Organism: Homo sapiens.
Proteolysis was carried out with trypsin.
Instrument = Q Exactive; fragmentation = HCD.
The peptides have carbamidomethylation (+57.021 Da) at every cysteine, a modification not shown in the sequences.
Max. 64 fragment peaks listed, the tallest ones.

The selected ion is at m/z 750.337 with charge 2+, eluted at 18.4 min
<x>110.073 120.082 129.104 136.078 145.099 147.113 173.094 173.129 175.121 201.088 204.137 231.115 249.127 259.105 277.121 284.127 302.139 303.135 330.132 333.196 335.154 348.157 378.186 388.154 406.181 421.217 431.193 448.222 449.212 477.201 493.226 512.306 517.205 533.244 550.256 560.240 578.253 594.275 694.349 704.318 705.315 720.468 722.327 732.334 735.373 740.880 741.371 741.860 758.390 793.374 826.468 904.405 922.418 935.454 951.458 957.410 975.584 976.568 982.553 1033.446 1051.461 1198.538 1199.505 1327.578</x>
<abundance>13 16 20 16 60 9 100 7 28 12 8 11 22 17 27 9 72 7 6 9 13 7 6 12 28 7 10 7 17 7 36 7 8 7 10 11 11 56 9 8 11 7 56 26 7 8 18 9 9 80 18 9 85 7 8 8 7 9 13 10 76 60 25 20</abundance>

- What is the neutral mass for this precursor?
  1498.659 Da, obtained as 2 × (m/z − 1.00728).

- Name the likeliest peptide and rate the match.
  TAEFEEAQTSACR [near certain, 99%]

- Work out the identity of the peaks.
  - 175.121: y1
- 335.154: y2
- 493.226: y4
- 594.275: y5
- 793.374: y7
- 922.418: y8
- 1051.461: y9
- 1198.538: y10
- 1327.578: y11
- 173.094: b2
- 302.139: b3
- 449.212: b4
- 578.253: b5
- 704.318: y6-H2O
- 705.315: y6-NH3
- 904.405: y8-H2O
- 1033.446: y9-H2O
- 284.127: b3-H2O
- 560.240: b5-H2O
- 145.099: a2
- 421.217: a4
- 550.256: a5
- 201.088: int(AE)
- 249.127: int(EF-CO)
- 277.121: int(EF)
- 330.132: int(EEA)
- 120.082: imm. F